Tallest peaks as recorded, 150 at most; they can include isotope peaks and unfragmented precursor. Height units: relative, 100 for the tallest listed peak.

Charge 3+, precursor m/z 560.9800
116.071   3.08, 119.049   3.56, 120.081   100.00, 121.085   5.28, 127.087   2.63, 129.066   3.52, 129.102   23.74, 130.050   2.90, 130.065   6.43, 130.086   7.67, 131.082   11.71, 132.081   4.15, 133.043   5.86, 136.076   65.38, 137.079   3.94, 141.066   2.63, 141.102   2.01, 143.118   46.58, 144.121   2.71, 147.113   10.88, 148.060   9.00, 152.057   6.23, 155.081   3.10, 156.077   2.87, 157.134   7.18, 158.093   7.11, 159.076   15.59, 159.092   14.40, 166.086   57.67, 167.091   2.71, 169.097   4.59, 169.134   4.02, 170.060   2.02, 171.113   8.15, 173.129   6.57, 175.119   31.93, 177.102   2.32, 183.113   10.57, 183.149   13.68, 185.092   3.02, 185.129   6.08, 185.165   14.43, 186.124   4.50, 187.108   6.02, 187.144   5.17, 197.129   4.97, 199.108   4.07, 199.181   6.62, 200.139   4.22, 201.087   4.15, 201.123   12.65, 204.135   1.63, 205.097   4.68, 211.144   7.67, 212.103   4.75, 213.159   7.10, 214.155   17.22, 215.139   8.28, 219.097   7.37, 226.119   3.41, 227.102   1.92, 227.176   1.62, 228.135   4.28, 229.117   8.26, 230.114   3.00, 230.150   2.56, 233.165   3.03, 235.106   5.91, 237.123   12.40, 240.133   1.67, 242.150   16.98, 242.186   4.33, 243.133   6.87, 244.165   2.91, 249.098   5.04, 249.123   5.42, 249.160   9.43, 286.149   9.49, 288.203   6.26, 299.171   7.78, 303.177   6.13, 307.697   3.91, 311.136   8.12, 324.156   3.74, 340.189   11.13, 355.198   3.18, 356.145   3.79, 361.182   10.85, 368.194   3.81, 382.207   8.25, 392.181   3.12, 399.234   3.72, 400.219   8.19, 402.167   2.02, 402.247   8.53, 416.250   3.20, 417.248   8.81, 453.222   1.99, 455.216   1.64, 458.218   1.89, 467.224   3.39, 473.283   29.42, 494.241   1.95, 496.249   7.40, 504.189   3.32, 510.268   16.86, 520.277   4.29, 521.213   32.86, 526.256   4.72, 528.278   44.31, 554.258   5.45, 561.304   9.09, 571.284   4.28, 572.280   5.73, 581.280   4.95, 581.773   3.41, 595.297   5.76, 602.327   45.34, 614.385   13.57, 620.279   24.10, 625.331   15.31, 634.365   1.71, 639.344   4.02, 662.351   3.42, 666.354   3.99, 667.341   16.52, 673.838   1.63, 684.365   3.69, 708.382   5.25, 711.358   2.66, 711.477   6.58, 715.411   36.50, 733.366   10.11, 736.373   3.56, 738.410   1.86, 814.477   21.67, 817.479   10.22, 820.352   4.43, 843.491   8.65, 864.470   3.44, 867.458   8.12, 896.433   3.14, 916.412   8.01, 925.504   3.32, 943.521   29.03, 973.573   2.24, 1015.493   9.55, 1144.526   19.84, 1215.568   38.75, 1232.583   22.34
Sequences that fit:
1) [Carbamidomethyl]-LAGTQPLEVLEAVQR, 85%
PTMs: carbamidomethylation on the N-terminus
Molecular formula: C73H125N21O24
Intensity explained: 31%
Bond coverage: 14 of 14
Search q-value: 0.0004
From protein: Ubiquitin-like modifier-activating enzyme 1 (Uba1, Q02053)
Location: 679-693
Protein's organism: Mus musculus
Observed mass: 1679.918 Da
Residues whose order the peaks leave open: none
Labelled peaks: [(143.118, "a1+"), (144.121, "a1+ 13C"), (158.093, "y1-NH3+"), (171.113, "b1+"), (175.119, "y1+"), (212.103, "internal-AGT-H2O"), (214.155, "a2+"), (230.114, "internal-AGT"), (242.150, "b2+"), (286.149, "y2-NH3+"), (299.171, "b3+"), (303.177, "y2+"), (340.189, "internal-PLE"), (382.207, "b4-H2O+"), (400.219, "b4+"), (402.247, "y3+"), (473.283, "y4+"), (510.268, "b5-H2O+"), (528.278, "b5+"), (602.327, "y5+"), (625.331, "b6+"), (715.411, "y6+"), (738.410, "b7+"), (814.477, "y7+"), (867.458, "b8+"), (925.504, "y8-H2O+"), (943.521, "y8+")]

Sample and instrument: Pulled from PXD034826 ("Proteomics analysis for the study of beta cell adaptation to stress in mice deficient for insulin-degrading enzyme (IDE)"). Sample from Mus musculus. Recorded for this sample: strain: NOD; material: pancreatic islets. Enzyme: trypsin. Spectra were acquired on timsTOF. The software merged each recognised isotope cluster into one peak at charge 1.